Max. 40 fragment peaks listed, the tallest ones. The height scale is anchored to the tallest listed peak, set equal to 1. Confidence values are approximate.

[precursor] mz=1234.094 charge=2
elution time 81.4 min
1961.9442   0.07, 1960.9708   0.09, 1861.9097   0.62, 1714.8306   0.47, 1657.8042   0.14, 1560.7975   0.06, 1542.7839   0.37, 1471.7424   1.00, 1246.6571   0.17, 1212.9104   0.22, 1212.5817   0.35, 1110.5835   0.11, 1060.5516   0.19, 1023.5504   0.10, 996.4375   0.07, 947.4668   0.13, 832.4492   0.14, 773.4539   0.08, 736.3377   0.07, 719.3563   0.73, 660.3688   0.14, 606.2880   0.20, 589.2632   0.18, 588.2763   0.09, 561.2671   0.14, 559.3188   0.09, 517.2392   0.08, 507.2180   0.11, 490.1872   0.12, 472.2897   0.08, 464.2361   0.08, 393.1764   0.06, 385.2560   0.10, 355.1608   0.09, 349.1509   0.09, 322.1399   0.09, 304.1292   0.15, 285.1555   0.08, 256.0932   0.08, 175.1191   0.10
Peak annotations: y1 +R = 175.1191, y3 +PI = 385.2560, y4 +S = 472.2897, y5 +S = 559.3188, y6 +T = 660.3688, y7 +L = 773.4539, y9 +SY = 1023.5504, y10 +S = 1110.5835, y13 +PYT = 1471.7424, y14 +A = 1542.7839, y15 +D = 1657.8042, y16 +G = 1714.8306, y17 +F = 1861.9097, y18 +V = 1960.9708, b3 +ASY = 322.1399, b4 +A = 393.1764, b5 +N = 507.2180, b6 +V = 606.2880, b10 = 996.4375, b3-H2O = 304.1292, b5-NH3 = 490.1872, b6-H2O = 588.2763, b6-NH3 = 589.2632, b7-NH3 = 736.3377, internal ANV = 285.1555, internal YAN = 349.1509
Proposed peptides:
1) ASYANVFGDAPYTSSYLTSSPIR	99%
Modified residues: none
Monoisotopic mass: 2466.1703 Da
Intensity explained: 65%
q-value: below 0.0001
Protein's organism: Mus musculus

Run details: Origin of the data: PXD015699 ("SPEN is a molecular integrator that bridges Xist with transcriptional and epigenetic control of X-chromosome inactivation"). Organism(s): Mus musculus. Recorded for this sample: material: nuclear extract; extract: GFP-trap immunoprecipitate. The peptides come from proteins digested with trypsin. MS/MS on Q Exactive HF-X, fragmentation by HCD.